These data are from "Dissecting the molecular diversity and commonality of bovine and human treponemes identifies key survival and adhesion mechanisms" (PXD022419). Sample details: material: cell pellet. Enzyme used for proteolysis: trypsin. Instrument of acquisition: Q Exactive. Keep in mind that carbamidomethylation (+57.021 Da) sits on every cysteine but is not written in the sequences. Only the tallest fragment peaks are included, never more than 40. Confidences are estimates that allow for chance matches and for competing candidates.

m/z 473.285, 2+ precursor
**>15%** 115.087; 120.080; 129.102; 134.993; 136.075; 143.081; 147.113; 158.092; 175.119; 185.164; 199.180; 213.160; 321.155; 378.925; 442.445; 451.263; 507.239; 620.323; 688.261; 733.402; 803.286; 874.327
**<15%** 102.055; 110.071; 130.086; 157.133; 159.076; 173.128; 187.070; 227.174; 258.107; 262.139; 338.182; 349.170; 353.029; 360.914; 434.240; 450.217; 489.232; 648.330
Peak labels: a_2 at 185.164, b_2 at 213.160, y_6 at 620.323, y_1-H2O at 129.102, y_5 at 507.239, y_7 at 733.402, y_1 at 147.113, y_3 at 349.170, y_1-NH3 at 130.086, y_2 at 262.139, y_4 at 450.217, y_5-H2O at 489.232
Shortlist:
- VLILGTSDK (prob. 0.99)
Modified residues: none | Theoretical neutral mass: 944.5542 Da | Bonds covered: 7 of 8 | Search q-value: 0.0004